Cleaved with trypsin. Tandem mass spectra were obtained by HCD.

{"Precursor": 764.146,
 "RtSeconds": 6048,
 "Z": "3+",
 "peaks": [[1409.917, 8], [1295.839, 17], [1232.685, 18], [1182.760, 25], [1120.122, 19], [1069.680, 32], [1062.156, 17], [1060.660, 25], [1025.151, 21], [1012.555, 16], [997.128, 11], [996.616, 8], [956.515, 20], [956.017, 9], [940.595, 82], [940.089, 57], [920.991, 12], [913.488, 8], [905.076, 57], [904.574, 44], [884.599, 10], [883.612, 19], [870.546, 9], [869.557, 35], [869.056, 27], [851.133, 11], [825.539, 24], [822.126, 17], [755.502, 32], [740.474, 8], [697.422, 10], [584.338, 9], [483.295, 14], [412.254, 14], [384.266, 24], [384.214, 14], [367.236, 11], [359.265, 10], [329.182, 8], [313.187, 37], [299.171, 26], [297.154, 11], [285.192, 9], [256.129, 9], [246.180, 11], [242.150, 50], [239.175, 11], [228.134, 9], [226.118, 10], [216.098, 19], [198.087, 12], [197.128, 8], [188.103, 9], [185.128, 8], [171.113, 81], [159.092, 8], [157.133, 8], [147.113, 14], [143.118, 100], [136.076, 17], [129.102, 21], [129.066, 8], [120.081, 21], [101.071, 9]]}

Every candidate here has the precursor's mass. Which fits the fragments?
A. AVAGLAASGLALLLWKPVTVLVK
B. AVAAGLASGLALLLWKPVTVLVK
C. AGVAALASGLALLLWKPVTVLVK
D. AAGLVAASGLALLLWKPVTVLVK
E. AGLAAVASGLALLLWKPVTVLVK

The answer is A, AVAGLAASGLALLLWKPVTVLVK. The b and y ions that match come to 21 for A, 18 for B, 17 for C, 16 for D and 17 for E.

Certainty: very high, 99%
Interpreted peaks: 101.071 -> internal-AG-CO | 129.066 -> internal-AG | 129.102 -> y1-H2O | 143.118 -> a2 | 147.113 -> y1 | 157.133 -> internal-LA-CO | 159.092 -> Imm-W | 171.113 -> b2 | 185.128 -> internal-LA | 197.128 -> internal-PV | 198.087 -> internal-ASG-H2O | 216.098 -> internal-ASG | 228.134 -> internal-VAG | 242.150 -> b3 | 246.180 -> y2 | 299.171 -> b4 | 313.187 -> internal-AGLA | 329.182 -> internal-ASGL | 359.265 -> y3 | 412.254 -> b5 | 483.295 -> b6 | 740.474 -> y13^2 | 755.502 -> y7 | 825.539 -> y15^2 | 869.056 -> y16^2 | 869.557 -> y16^2 iso1 | 883.612 -> y8 | 904.574 -> y17^2 | 905.076 -> y17^2 iso1 | 940.089 -> y18^2 | 940.595 -> y18^2 iso1 | 996.616 -> y19^2 | 1025.151 -> y20^2 | 1060.660 -> y21^2 | 1069.680 -> y9 | 1182.760 -> y10 | 1295.839 -> y11